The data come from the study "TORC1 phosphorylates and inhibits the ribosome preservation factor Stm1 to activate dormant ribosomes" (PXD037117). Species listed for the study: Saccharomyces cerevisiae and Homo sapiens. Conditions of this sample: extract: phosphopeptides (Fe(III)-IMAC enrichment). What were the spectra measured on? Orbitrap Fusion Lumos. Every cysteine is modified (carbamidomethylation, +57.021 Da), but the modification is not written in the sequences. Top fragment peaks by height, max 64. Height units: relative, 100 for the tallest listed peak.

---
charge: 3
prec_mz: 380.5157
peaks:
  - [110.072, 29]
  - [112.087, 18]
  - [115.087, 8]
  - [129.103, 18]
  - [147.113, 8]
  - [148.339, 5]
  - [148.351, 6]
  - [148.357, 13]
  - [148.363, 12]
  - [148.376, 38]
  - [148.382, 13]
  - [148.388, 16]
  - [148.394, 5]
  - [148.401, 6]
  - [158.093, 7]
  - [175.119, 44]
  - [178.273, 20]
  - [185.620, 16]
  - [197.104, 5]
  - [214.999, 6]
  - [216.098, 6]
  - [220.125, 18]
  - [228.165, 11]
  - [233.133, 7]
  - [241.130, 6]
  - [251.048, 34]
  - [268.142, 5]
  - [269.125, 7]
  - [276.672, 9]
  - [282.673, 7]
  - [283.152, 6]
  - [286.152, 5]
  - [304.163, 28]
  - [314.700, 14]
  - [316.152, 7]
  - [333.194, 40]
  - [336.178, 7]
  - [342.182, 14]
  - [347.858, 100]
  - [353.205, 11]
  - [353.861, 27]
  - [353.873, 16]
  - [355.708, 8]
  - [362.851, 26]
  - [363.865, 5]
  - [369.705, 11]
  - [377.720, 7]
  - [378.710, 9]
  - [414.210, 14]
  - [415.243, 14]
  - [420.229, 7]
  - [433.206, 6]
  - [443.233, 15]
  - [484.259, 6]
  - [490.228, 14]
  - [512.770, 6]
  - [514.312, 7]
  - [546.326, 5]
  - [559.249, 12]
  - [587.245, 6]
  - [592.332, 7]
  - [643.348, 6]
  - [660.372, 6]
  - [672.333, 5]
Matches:
1) GRRLS(+79.97)GEER [99%]
Modifications: phosphorylation on S5 | Chemical formula: C41H75N18O18P | Monoisotopic mass: 1138.5244 Da | Backbone bonds with an ion: 5 of 8
Peak assignments: precursor-H3PO4+++ (347.858) | y(1)+ (175.119) | y(2)+ (304.163) | imm R-NH3 (112.087) | b(3)++ (185.620) | y(4)+ (490.228) | y(5)-H3PO4+ (559.249) | b(3)-NH3+ (353.205) | b(7)-H3PO4++ (369.705) | b(5)-H3PO4++ (276.672) | y(1)-NH3+ (158.093) | y(3)+ (433.206) | y(2)-H2O+ (286.152) | b(2)-NH3+ (197.104) | y(6)-H3PO4+ (672.333)